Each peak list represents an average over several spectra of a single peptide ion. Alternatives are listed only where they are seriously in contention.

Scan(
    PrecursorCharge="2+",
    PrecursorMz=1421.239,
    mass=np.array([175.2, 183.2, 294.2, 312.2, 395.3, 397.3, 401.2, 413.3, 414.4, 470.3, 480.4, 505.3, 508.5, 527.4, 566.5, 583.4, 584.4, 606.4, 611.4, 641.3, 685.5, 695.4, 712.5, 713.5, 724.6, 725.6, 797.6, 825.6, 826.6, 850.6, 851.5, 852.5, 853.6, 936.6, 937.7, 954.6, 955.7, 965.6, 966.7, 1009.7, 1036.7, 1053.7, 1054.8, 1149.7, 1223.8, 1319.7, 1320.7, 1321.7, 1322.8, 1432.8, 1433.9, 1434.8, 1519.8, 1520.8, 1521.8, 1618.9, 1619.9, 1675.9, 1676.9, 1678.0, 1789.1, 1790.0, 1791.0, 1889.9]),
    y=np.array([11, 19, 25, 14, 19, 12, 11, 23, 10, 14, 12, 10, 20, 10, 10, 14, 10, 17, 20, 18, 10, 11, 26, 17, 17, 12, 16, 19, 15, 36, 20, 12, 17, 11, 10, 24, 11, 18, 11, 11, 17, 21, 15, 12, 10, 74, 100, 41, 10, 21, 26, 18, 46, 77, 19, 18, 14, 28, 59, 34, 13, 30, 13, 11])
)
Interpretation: TPITLGEIEVLGVSLPWADMLTNSER
Assignment confidence: confident, 99%
PTMs: none | Matched intensity: 47% | Residues whose order the peaks leave open: T1-I3, L5-G6, P16-A18, M20-L21, N23-E25
Fragment ions: 1319.7 y11 | 1519.8 y13 | 850.6 y7 | 1675.9 y15 | 712.5 b7 | 294.2 b3-H2O | 954.6 b9 | 413.3 b4 | 1053.7 b10 | 1432.8 y12 | 851.5 y7 isotope | 508.5 b5-H2O | 395.3 b4-H2O | 825.6 b8 | 1618.9 y14 | 965.6 y8 | 1036.7 y9 or b10-NH3 | 606.4 y5 | 797.6 a8 | 1054.8 b10 isotope | 583.4 b6 | 312.2 b3 | 1789.1 y16 | 1149.7 b11-NH3 or y21-H2O++ | 695.4 b7-NH3 | 175.2 y1 | 955.7 b9 isotope | 966.7 y8 isotope | 936.6 b9-H2O | 1223.8 b12 | 505.3 y4

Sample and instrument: Biological source: Zea mays. The fragmentation method was HCD. Fragment tolerance: 0.5 m/z.